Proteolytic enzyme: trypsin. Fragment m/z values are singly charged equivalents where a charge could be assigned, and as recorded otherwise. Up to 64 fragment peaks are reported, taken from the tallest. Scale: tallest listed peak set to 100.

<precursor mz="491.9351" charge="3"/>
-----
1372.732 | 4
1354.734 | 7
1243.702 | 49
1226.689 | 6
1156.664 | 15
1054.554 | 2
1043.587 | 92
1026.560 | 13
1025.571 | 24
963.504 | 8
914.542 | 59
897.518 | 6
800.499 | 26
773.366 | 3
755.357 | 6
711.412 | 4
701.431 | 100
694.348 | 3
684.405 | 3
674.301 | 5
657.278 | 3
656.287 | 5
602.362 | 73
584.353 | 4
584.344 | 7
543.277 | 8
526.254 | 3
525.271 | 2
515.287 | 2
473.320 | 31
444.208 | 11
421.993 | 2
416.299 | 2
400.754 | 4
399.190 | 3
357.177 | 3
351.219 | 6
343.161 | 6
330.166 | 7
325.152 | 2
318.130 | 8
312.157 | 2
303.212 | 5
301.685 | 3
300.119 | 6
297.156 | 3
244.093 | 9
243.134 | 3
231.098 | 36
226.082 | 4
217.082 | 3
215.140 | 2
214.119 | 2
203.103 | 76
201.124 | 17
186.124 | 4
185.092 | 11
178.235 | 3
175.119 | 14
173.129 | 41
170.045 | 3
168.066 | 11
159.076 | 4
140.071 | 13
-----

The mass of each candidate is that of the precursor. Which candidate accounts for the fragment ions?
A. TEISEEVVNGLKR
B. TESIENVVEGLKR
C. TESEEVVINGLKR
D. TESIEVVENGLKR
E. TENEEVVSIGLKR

B = TESIENVVEGLKR. Matched b and y ions stand at 9 for A, 19 for B, 9 for C, 11 for D and 7 for E.

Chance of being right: 0.99
Peak labels: 173.129: int. SI-CO | 175.119: y(1)+ | 186.124: int. NV-CO | 201.124: int. SI | 203.103: a(2)+ | 214.119: int. NV | 215.140: int. IE-CO | 217.082: int. ES | 226.082: int. EN-H2O | 231.098: b(2)+ | 243.134: int. IE | 244.093: int. EN | 300.119: b(3)-H2O+ | 301.685: y(5)++ | 303.212: y(2)+ | 312.157: int. ESI-H2O | 318.130: b(3)+ | 325.152: int. ENV-H2O | 330.166: int. ESI | 343.161: int. ENV | 351.219: y(6)++ | 357.177: int. IEN | 400.754: y(7)++ | 416.299: y(3)+ | 444.208: int. SIEN | 473.320: y(4)+ | 584.353: y(5)-H2O+ | 602.362: y(5)+ | 656.287: b(6)-H2O+ | 657.278: b(6)-NH3+ | 674.301: b(6)+ | 684.405: y(6)-NH3+ | 701.431: y(6)+ | 755.357: b(7)-H2O+ | 773.366: b(7)+ | 800.499: y(7)+ | 897.518: y(8)-NH3+ | 914.542: y(8)+ | 1025.571: y(9)-H2O+ | 1026.560: y(9)-NH3+ | 1043.587: y(9)+ | 1156.664: y(10)+ | 1243.702: y(11)+ | 1354.734: y(12)-H2O+ | 1372.732: y(12)+